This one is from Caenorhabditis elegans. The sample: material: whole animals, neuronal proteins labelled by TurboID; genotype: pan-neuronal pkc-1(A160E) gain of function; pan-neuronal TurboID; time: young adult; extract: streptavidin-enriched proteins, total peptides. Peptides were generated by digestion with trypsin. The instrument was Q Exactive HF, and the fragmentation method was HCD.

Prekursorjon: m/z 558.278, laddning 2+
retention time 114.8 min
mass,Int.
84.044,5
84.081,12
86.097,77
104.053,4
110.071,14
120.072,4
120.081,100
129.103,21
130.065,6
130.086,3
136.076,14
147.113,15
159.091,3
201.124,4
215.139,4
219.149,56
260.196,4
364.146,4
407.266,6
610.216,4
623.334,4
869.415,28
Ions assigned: 120.081 [imm. F] | 86.097 [imm. L/I] | 219.149 [a2] | 869.415 [y7] | 129.103 [y1-H2O] | 147.113 [y1] | 84.081 [imm. K-NH3] | 407.266 [y3] | 84.044 [imm. E-H2O] | 623.334 [y5] | 104.053 [imm. M] | 260.196 [y2] | 130.086 [y1-NH3]
First choice: FVDMSEFIK (confidence 99%)
Modifications: none
Chemical formula: C52H78N10O15S
Theoretical neutral mass: 1114.5369 Da
Intensity explained: 85%
Bond coverage: 5 of 8
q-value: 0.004
From protein: Amidinotransferase (CELE_T22B7.3, Q23042)
Species: Caenorhabditis elegans
Precursor neutral mass: 1114.541 Da